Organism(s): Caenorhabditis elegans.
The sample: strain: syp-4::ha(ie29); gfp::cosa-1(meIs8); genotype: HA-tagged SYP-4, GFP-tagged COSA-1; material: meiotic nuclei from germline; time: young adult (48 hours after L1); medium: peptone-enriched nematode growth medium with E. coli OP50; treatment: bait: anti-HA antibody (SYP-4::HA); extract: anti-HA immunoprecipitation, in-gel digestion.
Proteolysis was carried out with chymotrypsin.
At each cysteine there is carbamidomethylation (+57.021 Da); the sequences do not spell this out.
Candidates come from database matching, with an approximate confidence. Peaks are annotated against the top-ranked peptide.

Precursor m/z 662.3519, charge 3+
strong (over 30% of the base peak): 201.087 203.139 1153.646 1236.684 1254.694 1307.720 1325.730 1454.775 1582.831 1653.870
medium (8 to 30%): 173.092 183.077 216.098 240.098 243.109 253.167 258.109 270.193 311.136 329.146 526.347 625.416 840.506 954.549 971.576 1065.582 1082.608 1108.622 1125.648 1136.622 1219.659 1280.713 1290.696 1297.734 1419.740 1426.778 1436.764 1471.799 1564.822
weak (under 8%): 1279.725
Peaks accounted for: 203.139 y2 +AL; 270.193 b2 +IR; 526.347 b4 +QK; 625.416 b5 +V; 840.506 b7 +SQ; 954.549 b8 +N; 1082.608 b9 +Q; 1153.646 b10 +A; 1254.694 b11 +T; 1325.730 b12 +A; 1454.775 b13 +E; 1582.831 b14 +Q; 1653.870 b15 +A; 253.167 b2-NH3; 1065.582 b9-NH3; 1136.622 b10-NH3; 1236.684 b11-H2O; 1307.720 b12-H2O; 1436.764 b13-H2O; 1564.822 b14-H2O; 1125.648 a10; 1297.734 a12; 1426.778 a13; 173.092 AT internal; 183.077 AE-H2O internal; 201.087 AE internal; 216.098 SQ internal; 240.098 EQ-H2O internal; 243.109 QN internal; 258.109 EQ internal; 311.136 AEQ-H2O internal; 329.146 AEQ internal
Peptide call: IRQKVSQNQATAEQAEAL
Confidence in the match: firm, 99%
Modified residues: none; Elemental formula: C82H141N27O30; Mass error: +0.1 ppm; Share of listed intensity explained: 90%; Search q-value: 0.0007; Measured neutral mass: 1984.034 Da; Residues the ladder does not order: I1-R2, Q3-K4, S6-Q7, A17-L18